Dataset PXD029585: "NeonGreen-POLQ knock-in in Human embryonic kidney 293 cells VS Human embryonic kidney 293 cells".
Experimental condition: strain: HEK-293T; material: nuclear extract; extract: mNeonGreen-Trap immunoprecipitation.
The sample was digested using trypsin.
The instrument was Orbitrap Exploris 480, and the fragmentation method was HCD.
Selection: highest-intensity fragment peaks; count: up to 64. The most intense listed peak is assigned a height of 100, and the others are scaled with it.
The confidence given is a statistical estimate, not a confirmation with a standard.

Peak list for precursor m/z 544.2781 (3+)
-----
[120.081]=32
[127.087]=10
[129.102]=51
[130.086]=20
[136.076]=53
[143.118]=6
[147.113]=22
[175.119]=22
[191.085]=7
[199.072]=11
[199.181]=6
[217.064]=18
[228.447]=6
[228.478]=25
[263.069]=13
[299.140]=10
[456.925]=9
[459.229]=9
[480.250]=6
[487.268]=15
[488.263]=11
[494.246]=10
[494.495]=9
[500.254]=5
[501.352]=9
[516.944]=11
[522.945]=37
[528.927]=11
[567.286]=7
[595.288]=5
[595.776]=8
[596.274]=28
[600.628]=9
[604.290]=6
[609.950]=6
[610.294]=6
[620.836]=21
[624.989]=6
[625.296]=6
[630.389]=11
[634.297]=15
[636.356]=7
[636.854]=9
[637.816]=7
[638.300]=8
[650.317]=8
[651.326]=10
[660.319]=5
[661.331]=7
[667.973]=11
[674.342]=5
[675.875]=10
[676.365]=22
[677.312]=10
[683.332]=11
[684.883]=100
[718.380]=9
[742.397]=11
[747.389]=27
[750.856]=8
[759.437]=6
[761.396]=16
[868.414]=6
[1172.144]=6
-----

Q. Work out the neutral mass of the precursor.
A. Subtract 1.00728 from the m/z and multiply the result by 3: 1629.812 Da.

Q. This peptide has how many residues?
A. Residue count: 13.

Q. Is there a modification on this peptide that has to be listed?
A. Yes. Modification entry: oxidation on M1.

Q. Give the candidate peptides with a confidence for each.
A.
1) M[Oxidation]DPLRNEEEVRVK (99%)

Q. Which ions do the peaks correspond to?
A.
ion	m/z
y1-H2O	129.10
y1-NH3	130.09
y1	147.11
b2-CH4SO	199.07
b2	263.07
y11 3+	456.93
y4	501.35
p-CH4SO 3+	522.95
y5	630.39
y10 2+	636.36
y10 2+ 13C	636.85
y11-H2O 2+	675.88
y11-NH3 2+	676.37
y11 2+	684.88
y12 2+	742.40
y6	759.44